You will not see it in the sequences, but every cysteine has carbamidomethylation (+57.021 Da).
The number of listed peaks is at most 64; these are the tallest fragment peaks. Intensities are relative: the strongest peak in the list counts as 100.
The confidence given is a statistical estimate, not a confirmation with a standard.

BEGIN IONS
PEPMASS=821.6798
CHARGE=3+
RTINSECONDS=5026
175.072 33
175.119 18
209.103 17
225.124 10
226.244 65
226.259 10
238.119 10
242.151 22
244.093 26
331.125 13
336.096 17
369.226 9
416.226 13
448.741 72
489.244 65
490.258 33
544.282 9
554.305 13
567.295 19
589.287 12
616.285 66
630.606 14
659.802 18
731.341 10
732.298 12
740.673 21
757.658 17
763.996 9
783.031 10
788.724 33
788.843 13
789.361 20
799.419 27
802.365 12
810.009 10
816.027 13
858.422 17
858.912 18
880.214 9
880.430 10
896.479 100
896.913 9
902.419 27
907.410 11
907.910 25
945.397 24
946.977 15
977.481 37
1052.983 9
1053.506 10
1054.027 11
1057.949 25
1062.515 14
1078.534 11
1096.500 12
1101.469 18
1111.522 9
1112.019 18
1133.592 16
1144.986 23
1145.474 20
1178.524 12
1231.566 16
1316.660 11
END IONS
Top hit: SSSSGDEGGFSFSPGT(+79.97)PPIYNHR
Estimated probability: 99%
Mods: phosphorylation on T16; Formula: C103H148N29O40P; Precursor error: -0.0 ppm; Matched intensity: 44%; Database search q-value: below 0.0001; Order taken from the database: G5-E7, G8-F12, P14-T16, P18-I19, Y20-H22
Fragment assignments: 896.479 [y(7)]; 448.741 [y(7)(2+)]; 616.285 [y(10)(2+)]; 175.072 [b(2)]; 490.258 [y(8)-H3PO4(2+)]; 799.419 [y(6)]; 244.093 [b(3)-H2O]; 1057.949 [y(19)(2+)]; 1144.986 [y(21)(2+)]; 567.295 [y(10)-H3PO4(2+)]; 175.119 [y(1)]; 1101.469 [y(20)(2+)]; 659.802 [y(11)(2+)]; 858.422 [y(16)-H3PO4(2+)]; 336.096 [PGT(+79.97) internal]; 1133.592 [y(10)-H3PO4]; 1231.566 [y(10)]; 331.125 [b(4)-H2O]; 589.287 [y(4)]; 907.410 [y(16)(2+)]

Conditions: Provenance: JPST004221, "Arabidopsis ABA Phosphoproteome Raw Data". The origin of the sample is Arabidopsis thaliana. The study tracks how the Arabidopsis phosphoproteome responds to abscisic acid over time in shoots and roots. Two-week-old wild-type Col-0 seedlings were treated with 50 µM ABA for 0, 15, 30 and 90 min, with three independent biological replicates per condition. Experimental condition: strain: Col-0; genotype: wild type; material: shoot; treatment: abscisic acid (ABA); dose: 50 µM; time: 90 min; extract: phosphopeptide enrichment (HAMMOC). The peptides result from digestion with trypsin. MS2 spectra: HCD, acquired on Q Exactive.